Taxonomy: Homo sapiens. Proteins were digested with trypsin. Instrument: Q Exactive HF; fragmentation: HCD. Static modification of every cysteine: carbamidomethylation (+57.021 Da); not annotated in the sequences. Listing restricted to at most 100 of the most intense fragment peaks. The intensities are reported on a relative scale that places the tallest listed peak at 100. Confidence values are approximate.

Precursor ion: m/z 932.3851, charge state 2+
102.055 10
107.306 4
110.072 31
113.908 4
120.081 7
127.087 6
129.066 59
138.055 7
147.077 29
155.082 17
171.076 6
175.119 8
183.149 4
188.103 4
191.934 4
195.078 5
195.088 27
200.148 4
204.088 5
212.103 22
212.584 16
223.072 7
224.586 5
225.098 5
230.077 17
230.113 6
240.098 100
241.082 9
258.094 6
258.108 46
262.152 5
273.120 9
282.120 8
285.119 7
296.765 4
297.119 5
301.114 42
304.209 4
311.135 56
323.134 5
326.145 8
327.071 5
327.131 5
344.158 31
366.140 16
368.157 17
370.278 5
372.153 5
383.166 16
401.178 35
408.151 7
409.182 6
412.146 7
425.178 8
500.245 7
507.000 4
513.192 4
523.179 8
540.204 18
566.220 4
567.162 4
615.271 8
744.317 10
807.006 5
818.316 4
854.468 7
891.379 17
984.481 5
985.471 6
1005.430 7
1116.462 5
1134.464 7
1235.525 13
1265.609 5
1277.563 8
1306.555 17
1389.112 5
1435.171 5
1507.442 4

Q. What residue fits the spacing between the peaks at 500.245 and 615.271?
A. Taking the difference yields 115.026, in agreement with aspartate (D), residue mass 115.027.

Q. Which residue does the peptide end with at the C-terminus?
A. T (threonine).

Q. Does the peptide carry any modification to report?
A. None.

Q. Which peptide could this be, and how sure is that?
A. EQAGGDATENFEDVGHST
P(correct): 0.99

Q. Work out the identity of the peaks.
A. a1 102.055, H immonium 110.072, F immonium 120.081, internal AG 129.066, internal GH 195.088, internal HS 225.098, internal GGD 230.077, a2 230.113, b2-H2O 240.098, b2-NH3 241.082, b2 258.108, internal GHS 282.120, internal AGGD 301.114, b3-H2O 311.135, y3-H2O 326.145, y3 344.158, b4-H2O 368.157, y4-H2O 383.166, y4 401.178, internal DVGH 409.182, b5-H2O 425.178, y5 500.245, b6-H2O 540.204, y6 615.271, y7 744.317, y8 891.379, y9 1005.430, y10-H2O 1116.462, y10 1134.464, y11 1235.525, y12 1306.555

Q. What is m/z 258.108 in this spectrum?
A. You are looking at b2 at m/z 258.108, which corresponds to the first 2 residues (EQ), charge 1+.

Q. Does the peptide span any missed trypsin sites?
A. The peptide contains none.

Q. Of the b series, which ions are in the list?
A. b2.

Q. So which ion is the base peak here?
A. m/z 240.098: b2-H2O, the first 2 residues (EQ), charge 1+ after loss of water.